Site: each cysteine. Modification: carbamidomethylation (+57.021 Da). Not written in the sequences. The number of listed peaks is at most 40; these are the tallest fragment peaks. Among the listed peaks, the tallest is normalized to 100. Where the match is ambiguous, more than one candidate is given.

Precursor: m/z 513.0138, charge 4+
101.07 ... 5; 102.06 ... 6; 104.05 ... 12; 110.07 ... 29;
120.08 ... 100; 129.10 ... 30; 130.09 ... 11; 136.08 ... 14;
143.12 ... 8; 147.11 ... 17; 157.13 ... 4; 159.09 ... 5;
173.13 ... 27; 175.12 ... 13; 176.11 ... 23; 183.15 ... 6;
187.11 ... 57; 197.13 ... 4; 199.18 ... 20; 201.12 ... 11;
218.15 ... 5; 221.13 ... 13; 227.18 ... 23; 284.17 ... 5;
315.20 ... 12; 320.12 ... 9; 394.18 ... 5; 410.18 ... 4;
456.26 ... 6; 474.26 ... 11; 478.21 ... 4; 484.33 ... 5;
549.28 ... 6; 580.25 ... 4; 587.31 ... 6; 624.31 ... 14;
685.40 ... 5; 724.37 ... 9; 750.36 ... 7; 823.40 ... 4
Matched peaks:
E immonium: 102.06
H immonium: 110.07
y1-H2O: 129.10
y1-NH3: 130.09
Y immonium: 136.08
y1: 147.11
a2: 199.18
b2: 227.18
y2: 284.17
y5-H2O: 549.28
y6: 624.31
Likeliest peptide: IITLHEYAAENGLGGPEHK
Probability correct: 0.60

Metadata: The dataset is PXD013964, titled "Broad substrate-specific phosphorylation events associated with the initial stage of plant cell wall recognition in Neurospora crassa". This one is from Neurospora crassa. Sample details: strain: FGSC 2489; genotype: wild type; medium: Vogel's salts, pre-grown on 2% sucrose; treatment: cellobiose; dose: 0.5%; time: 2 minute. Digestion: trypsin. Tandem mass spectra were obtained on Q Exactive.